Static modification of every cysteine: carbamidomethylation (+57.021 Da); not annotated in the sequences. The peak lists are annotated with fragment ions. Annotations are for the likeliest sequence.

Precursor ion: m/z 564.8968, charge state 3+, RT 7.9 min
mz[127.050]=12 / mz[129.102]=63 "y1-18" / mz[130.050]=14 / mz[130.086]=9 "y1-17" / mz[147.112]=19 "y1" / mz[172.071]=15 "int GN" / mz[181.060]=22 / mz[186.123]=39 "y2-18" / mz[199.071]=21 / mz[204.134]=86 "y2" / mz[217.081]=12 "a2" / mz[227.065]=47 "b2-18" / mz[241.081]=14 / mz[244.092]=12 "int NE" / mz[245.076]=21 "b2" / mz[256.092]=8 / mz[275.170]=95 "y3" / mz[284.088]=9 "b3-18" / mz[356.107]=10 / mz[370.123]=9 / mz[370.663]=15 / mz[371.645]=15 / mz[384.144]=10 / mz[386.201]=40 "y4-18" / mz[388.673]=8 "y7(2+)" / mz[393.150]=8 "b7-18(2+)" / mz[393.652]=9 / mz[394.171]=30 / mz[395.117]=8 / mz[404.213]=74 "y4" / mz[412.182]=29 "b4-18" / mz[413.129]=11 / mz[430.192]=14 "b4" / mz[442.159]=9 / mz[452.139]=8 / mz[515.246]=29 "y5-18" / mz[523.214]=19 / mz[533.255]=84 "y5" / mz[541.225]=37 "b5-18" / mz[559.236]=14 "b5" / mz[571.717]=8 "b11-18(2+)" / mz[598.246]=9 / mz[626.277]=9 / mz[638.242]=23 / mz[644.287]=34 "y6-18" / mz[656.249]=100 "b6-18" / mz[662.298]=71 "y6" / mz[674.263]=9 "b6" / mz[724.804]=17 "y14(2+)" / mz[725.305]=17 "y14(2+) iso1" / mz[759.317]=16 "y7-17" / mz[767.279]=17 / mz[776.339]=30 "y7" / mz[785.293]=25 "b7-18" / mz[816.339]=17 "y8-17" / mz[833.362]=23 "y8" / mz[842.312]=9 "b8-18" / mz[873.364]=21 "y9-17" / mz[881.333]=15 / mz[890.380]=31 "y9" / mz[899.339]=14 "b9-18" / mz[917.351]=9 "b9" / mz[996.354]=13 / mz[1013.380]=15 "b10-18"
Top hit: EDGKEDEGGNEEEAGK 99%
Elemental formula: C65H101N19O34; Calculated mass: 1691.6758 Da; Share of listed intensity explained: 79%; Bond coverage: 13 of 15; Organism: Homo sapiens; Residues the ladder does not order: E1-D2, G3-K4

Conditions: Species: Homo sapiens. The sample: strain: K562; treatment: none (nuclear proteome); extract: nuclear extract, FASP digest; method: label-free, SAX fractionation; fraction: SAX pH 3. Proteolytic enzyme: trypsin. For these spectra the fragmentation method was HCD.